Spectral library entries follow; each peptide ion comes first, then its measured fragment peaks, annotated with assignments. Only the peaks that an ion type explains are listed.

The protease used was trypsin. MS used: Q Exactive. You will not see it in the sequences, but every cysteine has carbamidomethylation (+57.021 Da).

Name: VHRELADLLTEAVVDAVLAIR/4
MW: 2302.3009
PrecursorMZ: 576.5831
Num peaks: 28
157.134 9 LA-CO internal
158.093 7 y1-NH3
175.119 19 y1
185.129 6 LA internal
213.087 4 TE-H2O internal
215.103 10 VD internal
231.098 9 TE internal
237.135 8 b2
271.177 7 y2-NH3
286.141 12 VDA internal
288.203 12 y2
302.135 12 TEA internal
342.214 7 y3-NH3
359.240 27 y3
399.222 4 EAVV internal
472.324 68 y4
571.392 36 y5
635.366 4 b5
642.430 49 y6
757.455 91 y7
821.426 100 b7
856.523 32 y8
934.509 92 b8
1047.586 47 b9
1148.637 15 b10
1259.674 16 b11-H2O
1277.684 16 b11
1348.715 8 b12
Confidence in the match: 99%